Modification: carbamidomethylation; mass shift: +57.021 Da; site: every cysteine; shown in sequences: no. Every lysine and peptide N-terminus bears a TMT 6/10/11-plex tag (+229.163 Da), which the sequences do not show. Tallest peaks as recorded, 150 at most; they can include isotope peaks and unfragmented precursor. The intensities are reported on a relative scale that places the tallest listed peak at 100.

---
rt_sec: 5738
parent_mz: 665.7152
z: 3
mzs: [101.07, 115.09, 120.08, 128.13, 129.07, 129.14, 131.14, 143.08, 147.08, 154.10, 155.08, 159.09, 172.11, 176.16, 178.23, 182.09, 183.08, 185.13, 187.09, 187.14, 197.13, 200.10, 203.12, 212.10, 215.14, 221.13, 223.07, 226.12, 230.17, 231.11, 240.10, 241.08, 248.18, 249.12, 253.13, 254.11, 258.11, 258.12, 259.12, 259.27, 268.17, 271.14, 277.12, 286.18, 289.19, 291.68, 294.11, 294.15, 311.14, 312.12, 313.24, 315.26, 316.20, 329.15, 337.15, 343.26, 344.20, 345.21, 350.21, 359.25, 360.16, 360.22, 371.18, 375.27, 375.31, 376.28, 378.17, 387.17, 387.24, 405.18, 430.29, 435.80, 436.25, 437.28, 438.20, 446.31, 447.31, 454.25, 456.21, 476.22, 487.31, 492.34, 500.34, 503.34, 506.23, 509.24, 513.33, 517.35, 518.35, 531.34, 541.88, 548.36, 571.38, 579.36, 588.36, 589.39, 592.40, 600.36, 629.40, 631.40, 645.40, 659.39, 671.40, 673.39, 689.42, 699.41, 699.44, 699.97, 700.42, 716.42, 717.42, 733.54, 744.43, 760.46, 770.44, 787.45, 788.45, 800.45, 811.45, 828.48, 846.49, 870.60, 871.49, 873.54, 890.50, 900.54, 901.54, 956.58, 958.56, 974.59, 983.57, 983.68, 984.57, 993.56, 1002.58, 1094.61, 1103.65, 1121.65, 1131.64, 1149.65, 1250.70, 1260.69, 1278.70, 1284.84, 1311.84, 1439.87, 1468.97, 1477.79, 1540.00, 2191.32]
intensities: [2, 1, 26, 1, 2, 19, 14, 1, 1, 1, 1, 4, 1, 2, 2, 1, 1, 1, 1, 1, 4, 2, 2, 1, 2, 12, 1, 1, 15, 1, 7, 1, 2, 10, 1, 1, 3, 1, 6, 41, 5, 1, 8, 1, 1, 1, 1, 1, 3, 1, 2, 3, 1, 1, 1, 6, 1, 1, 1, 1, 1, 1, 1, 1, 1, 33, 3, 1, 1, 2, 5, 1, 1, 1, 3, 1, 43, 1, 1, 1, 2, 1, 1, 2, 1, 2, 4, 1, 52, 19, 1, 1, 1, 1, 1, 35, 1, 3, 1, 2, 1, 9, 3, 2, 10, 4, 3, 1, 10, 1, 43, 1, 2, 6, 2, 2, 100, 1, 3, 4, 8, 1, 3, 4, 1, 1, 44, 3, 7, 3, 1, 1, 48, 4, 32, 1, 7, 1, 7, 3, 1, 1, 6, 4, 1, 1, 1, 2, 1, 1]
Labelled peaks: 376.28 -> y1; 447.31 -> y2; 518.35 -> y3; 589.39 -> y4; 846.49 -> y6; 993.56 -> y7; 1094.61 -> y8; 343.26 -> b1; 430.29 -> b2; 531.34 -> b3; 717.42 -> b4; 788.45 -> b5; 901.54 -> b6; 1002.58 -> b7; 1149.65 -> b8; 1278.70 -> b9; 1477.79 -> b11; 359.25 -> y1-17; 500.34 -> y3-18; 571.38 -> y4-18; 700.42 -> y5-17; 828.48 -> y6-18; 513.33 -> b3-18; 699.41 -> b4-18; 770.44 -> b5-18; 984.57 -> b7-18; 1131.64 -> b8-18; 1260.69 -> b9-18; 315.26 -> a1; 503.34 -> a3; 689.42 -> a4; 760.46 -> a5; 873.54 -> a6; 974.59 -> a7; 1121.65 -> a8; 1250.70 -> a9; 115.09 -> int. AA-28; 143.08 -> int. AA; 172.11 -> int. QA-28; 185.13 -> int. AL; 187.14 -> int. LT-28; 197.13 -> int. LT-18; 200.10 -> int. QA; 215.14 -> int. LT; 221.13 -> int. TF-28; 231.11 -> int. TF-18; 240.10 -> int. EQ-18; 249.12 -> int. TF; 258.11 -> int. EQ; 258.12 -> int. WA; 268.17 -> int. ALT-18; 271.14 -> int. QAA; 277.12 -> int. FE; 286.18 -> int. ALT; 311.14 -> int. EQA-18; 329.15 -> int. EQA; 360.16 -> int. TFE-18; 378.17 -> int. TFE; 387.17 -> int. FEQ-18; 405.18 -> int. FEQ; 476.22 -> int. FEQA; 506.23 -> int. TFEQ; 101.07 -> immonium Q; 120.08 -> immonium F; 159.09 -> immonium W; 230.17 -> tag ion; 128.13 -> tag reporter; 129.14 -> tag reporter; 131.14 -> tag reporter
Best candidate: LSTWALTFEQAAAK [0.99]
PTMs: only the fixed ones
Formula: C87[13C]8H149N19[15N]2O25
Calculated mass: 1994.1243 Da
Share of listed intensity explained: 82%
Backbone bonds with an ion: 13 of 13
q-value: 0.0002
Protein match: Pyruvate carboxylase (pyc, Q9KWU4)
Residues: 400-413
Organism: Bacillus subtilis
Neutral mass: 1994.124 Da
Order not fixed by the main ion series: none

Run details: Biological source: Bacillus subtilis PY79. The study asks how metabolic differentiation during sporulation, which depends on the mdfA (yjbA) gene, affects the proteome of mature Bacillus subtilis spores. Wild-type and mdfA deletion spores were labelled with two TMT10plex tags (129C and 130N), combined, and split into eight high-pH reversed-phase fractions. Sample details: strain: PY79; material: mature spores; extract: high pH reversed-phase peptide fraction; fraction: 7. The protease here was trypsin. MS/MS acquired on Orbitrap Fusion.